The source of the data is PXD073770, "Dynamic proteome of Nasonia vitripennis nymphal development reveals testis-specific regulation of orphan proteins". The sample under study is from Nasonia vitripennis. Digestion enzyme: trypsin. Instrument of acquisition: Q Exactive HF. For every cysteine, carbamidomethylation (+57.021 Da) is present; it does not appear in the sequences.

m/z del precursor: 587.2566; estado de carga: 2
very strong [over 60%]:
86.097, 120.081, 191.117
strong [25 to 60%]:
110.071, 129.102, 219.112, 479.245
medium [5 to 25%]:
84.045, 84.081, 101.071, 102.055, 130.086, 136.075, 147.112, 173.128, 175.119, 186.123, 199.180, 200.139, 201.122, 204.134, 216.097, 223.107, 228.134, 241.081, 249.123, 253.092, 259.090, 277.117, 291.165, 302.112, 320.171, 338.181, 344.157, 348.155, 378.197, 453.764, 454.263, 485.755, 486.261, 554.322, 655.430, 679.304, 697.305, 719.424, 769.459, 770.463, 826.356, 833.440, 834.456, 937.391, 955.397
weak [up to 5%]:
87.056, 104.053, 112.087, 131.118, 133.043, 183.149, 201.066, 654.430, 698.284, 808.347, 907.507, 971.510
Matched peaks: 147.112 (y1) | 204.134 (y2) | 291.165 (y3) | 378.197 (y4) | 479.245 (y5) | 826.356 (y7) | 955.397 (y8) | 219.112 (b2) | 348.155 (b3) | 129.102 (y1-H2O) | 130.086 (y1-NH3) | 186.123 (y2-H2O) | 679.304 (y6-H2O) | 808.347 (y7-H2O) | 937.391 (y8-H2O) | 191.117 (a2) | 241.081 (internal EE-H2O) | 249.123 (internal FE-CO) | 259.090 (internal EE) | 277.117 (internal FE) | 84.045 (imm E-H2O) | 84.081 (imm K-NH3) | 102.055 (imm E) | 120.081 (imm F)
Suggested sequence: AFEEW[Dioxidation]TSSGK
P(correct): 90%
Formula: C51H72N12O20 | Precursor mass error: +0.1 ppm | Explained intensity: 57% | Bond coverage: 7 of 9 | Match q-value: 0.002 | Source protein: Enolase-phosphatase E1 (A0A7M7Q3N3) | Species: Nasonia vitripennis | Measured neutral mass: 1172.499 Da | Residues the ladder does not order: A1-F2, E4-W5